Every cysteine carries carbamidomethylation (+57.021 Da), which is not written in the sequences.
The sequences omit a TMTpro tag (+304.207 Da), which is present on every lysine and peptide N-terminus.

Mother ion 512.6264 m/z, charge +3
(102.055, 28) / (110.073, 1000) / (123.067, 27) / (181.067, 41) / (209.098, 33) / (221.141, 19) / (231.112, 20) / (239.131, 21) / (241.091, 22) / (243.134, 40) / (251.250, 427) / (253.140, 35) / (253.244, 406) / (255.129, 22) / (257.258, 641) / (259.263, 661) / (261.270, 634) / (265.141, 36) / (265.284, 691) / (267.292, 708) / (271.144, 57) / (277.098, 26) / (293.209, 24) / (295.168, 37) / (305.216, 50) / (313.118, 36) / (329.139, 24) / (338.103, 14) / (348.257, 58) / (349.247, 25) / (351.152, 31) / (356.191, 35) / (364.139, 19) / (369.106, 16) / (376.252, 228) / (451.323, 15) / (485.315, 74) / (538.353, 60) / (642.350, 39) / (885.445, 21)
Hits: {"AHENEISK": "98%"}
Calculated mass: 1534.8601 Da
Error: -1.7 ppm
Share of listed intensity explained: 25%
Backbone bonds with an ion: 5 of 7
Order not fixed by the main ion series: H2-E3, N4-E5
Ion assignments: 102.055 (imm. E), 110.073 (imm. H), 305.216 (whole tag), 348.257 (a1), 376.252 (b1), 451.323 (y1), 485.315 (a2), 538.353 (y2), 642.350 (b3), 885.445 (b5)

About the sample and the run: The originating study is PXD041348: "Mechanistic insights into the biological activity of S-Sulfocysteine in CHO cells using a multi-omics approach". The sample comes from Cricetulus griseus. Sample details: run type: fraction series; strain: CHO-K1 GS; material: cells; extract: tryptic peptides, high pH reversed-phase fraction; fraction: fraction 1. Peptides were generated by digestion with trypsin. Data acquired on timsTOF Pro.